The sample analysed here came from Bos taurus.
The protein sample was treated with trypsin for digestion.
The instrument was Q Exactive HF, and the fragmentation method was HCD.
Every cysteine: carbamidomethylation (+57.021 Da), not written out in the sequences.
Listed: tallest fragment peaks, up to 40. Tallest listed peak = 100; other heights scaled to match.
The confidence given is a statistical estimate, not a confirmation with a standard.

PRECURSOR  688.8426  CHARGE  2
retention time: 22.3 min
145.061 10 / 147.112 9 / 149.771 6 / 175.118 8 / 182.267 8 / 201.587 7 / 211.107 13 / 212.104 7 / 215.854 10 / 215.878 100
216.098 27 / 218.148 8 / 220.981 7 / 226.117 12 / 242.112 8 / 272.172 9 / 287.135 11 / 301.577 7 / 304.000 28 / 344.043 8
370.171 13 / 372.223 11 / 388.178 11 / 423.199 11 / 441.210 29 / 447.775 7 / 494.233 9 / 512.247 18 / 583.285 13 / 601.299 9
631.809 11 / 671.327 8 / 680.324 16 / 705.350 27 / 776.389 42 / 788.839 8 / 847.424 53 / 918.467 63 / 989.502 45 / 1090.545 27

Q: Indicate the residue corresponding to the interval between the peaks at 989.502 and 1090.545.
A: The spacing comes out at 101.043. That corresponds to threonine (T), residue mass 101.048.

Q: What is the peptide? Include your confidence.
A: SGAATAAAATETAQR, 99%

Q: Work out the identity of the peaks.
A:
175.118 y(1)
705.350 y(6)
776.389 y(7)
847.424 y(8)
918.467 y(9)
989.502 y(10)
1090.545 y(11)
145.061 b(2)
216.098 b(3)
287.135 b(4)
388.178 b(5)
601.299 b(8)
370.171 b(5)-H2O
441.210 b(6)-H2O
512.247 b(7)-H2O
583.285 b(8)-H2O
680.324 p-NH3^2+

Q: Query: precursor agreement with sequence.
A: m/z (calc) = 688.8419; error = +1.1 ppm.

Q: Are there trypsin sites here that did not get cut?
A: No missed cleavages.

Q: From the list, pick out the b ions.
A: b2, b3, b4, b5 and b8.

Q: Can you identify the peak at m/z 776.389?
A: m/z 776.389: y(7), the last 7 residues (ATETAQR), charge 1+.